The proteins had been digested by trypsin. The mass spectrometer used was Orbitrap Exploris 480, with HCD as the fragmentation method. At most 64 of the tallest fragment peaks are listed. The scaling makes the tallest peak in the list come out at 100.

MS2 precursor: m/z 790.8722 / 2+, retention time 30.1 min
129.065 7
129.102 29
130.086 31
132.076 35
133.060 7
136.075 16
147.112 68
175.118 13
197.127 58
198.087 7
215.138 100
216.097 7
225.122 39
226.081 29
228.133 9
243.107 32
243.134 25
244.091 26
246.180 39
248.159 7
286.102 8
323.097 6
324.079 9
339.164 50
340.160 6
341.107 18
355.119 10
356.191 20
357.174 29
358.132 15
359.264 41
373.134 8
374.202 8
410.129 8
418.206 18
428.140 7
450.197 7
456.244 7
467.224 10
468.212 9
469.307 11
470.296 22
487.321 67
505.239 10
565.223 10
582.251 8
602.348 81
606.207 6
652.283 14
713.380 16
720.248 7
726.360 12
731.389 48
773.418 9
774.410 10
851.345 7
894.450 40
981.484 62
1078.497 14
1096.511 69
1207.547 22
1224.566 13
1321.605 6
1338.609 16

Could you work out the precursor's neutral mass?
Multiplying (m/z − 1.00728) by 2 gives a neutral mass of 1579.730 Da.

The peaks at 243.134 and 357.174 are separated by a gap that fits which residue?
Peak-to-peak difference 114.040; matches asparagine (N), residue mass 114.043.

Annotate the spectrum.
147.11 -> y1+; 246.18 -> y2+; 359.26 -> y3+; 487.32 -> y4+; 602.35 -> y5+; 731.39 -> y6+; 894.45 -> y7+; 981.48 -> y8+; 1096.51 -> y9+; 1224.57 -> y10+; 1338.61 -> y11+; 243.13 -> b2+; 357.17 -> b3+; 129.10 -> y1-H2O+; 130.09 -> y1-NH3+; 469.31 -> y4-H2O+; 470.30 -> y4-NH3+; 713.38 -> y6-H2O+; 1078.50 -> y9-H2O+; 1207.55 -> y10-NH3+; 225.12 -> b2-H2O+; 339.16 -> b3-H2O+; 467.22 -> b4-H2O+; 582.25 -> b5-H2O+; 215.14 -> a2+; 216.10 -> QD-CO internal; 228.13 -> LN internal; 243.11 -> NQ internal; 244.09 -> QD internal; 356.19 -> LNQ internal; 358.13 -> NQD internal; 373.13 -> EN(deam)Q internal; 456.24 -> N(deam)QLV internal; 136.08 -> Y immonium

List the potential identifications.
1. ELNQDSYEN(deam)QLVK 0.99